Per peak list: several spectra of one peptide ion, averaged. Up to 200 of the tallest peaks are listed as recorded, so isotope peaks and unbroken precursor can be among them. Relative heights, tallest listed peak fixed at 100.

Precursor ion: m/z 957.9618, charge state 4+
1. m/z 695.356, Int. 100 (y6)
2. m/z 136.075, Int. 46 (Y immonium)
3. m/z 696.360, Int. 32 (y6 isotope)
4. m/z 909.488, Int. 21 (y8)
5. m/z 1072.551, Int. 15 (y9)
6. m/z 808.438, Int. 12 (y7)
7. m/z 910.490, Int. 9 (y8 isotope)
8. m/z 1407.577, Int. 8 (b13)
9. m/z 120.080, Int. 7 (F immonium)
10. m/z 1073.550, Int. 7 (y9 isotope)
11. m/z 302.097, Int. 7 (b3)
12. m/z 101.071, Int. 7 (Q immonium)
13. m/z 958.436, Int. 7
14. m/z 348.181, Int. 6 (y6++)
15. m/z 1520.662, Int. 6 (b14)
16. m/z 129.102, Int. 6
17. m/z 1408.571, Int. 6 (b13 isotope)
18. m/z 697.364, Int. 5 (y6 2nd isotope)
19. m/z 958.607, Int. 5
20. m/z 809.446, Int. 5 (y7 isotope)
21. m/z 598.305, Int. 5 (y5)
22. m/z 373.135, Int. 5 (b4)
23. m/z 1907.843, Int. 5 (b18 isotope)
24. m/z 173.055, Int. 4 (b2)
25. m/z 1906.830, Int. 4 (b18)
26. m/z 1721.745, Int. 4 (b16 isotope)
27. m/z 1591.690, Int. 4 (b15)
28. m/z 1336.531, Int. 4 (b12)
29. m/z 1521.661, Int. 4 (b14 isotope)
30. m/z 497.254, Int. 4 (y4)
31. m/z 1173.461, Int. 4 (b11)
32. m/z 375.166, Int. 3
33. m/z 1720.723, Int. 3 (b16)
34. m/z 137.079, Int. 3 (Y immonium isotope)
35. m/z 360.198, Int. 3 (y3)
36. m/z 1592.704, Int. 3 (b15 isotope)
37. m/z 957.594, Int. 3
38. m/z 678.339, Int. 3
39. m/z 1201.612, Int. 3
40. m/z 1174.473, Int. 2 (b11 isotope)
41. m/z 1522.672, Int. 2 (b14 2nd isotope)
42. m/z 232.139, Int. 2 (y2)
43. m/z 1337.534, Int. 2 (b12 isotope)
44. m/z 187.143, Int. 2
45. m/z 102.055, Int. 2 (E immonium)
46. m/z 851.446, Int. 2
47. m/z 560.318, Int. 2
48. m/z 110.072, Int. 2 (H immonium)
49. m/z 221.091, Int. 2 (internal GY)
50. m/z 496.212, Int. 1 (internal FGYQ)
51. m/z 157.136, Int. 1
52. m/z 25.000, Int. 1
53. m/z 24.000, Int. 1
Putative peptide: GDEAYSGSRSYYALAESVKNIFGYQYTIPTHQGR (99%)
Molecular formula: C171H250N46O55
Calculated mass: 3827.8180 Da
Matched intensity: 91%
From protein: Tryptophanase (tnaA, P0A853)
Protein's organism: Escherichia coli

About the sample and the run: The sample was prepared from Escherichia coli. MS/MS fragmentation: HCD.